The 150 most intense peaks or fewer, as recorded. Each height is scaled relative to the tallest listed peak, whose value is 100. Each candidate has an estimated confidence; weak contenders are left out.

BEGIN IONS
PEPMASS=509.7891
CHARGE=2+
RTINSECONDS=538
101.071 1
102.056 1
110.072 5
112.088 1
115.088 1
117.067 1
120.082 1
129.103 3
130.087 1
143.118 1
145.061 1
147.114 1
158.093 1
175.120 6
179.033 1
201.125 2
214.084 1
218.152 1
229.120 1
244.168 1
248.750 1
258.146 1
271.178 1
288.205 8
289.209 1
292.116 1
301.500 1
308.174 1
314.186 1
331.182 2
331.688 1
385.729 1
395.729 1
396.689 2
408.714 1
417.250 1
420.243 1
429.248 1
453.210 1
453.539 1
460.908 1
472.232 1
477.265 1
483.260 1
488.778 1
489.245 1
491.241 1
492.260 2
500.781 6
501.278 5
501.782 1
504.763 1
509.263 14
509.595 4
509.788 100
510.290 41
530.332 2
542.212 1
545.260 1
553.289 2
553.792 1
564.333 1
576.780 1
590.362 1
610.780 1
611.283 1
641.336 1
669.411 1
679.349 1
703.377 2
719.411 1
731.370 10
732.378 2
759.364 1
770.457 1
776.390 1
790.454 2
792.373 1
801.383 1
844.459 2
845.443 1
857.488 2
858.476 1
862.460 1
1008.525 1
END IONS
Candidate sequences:
1. GSSTRIELR - 99%
Modified residues: none
Chemical formula: C41H75N15O15
Bonds covered: 5 of 8
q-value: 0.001
Protein match: Glutamine synthetase (DEACI_1897, A0A8S0VWU5)
Position in protein: 324-332
Protein's organism: Acididesulfobacillus acetoxydans
Observed mass: 1017.564 Da
Annotated peaks: precursor++ = 509.79; precursor++ 13C = 510.29; b7+ = 731.37; y2+ = 288.21; y1+ = 175.12; precursor-H2O++ = 500.78; precursor-H2O++ 13C = 501.28; y7-NH3+ = 857.49; a7+ = 703.38; b7+ 13C = 732.38; b8+ = 844.46; y4+ = 530.33; y1-NH3+ = 158.09; y6-NH3+ = 770.46; b2+ = 145.06; y5-NH3+ = 669.41; y7-NH3++ = 429.25; y6-NH3++ = 385.73; b5+ = 489.25; y3+ = 417.25; precursor-H2O++ 13C2 = 501.78; y2+ 13C = 289.21; imm. R-NH3 = 112.09; y2-NH3+ = 271.18; b3-H2O+ = 214.08; imm. E = 102.06; a2+ = 117.07

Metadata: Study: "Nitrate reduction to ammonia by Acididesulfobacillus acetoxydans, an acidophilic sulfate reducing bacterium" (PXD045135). Sample source (organism): Acididesulfobacillus acetoxydans. Sample details: strain: DSM 29876; material: cells; medium: anoxic basal medium with glycerol and yeast extract; time: mid-exponential phase; treatment: nitrate as electron acceptor (20 mM nitrate). Digested with trypsin. Acquisition details: instrument Orbitrap Exploris 480, fragmentation HCD.